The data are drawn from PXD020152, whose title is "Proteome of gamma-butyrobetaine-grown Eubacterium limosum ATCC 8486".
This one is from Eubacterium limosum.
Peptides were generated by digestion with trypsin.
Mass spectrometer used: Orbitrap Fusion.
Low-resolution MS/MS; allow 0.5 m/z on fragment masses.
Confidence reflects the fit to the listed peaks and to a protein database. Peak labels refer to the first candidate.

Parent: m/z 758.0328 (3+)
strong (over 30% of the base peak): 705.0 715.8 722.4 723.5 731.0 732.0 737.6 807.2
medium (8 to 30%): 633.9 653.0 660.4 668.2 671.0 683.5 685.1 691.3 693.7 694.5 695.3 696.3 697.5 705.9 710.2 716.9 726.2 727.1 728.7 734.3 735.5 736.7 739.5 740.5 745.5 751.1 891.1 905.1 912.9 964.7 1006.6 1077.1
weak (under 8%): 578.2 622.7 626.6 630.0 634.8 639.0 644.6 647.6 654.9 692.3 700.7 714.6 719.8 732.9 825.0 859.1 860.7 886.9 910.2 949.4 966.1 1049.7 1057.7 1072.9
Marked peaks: y6 (660.4) | y18(3+) (715.8) | b11(2+) (691.3) | b13(2+) +C(cam)A (807.2) | b15(2+) +PD (912.9) | b18(2+) +SAD (1049.7) | y11(2+) or b10(2+) (633.9) | b8 or y9 (1006.6)
Top candidate: KNRPSYLFFIDC(cam)APDSADR [confident, 99%]
Mods: carbamidomethylation on C12
Molecular formula: C100H150N28O31S
Precursor error: +1.0 ppm
Backbone bonds with an ion: 5 of 18
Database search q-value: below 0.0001
From protein: DUF111 family protein (B2M23_11050, A0AAC9W3G2)
Position in protein: 47-65
Measured neutral mass: 2271.077 Da
Order not shown by the fragments: N2-D11, C12-A13, P14-D15, S16-D18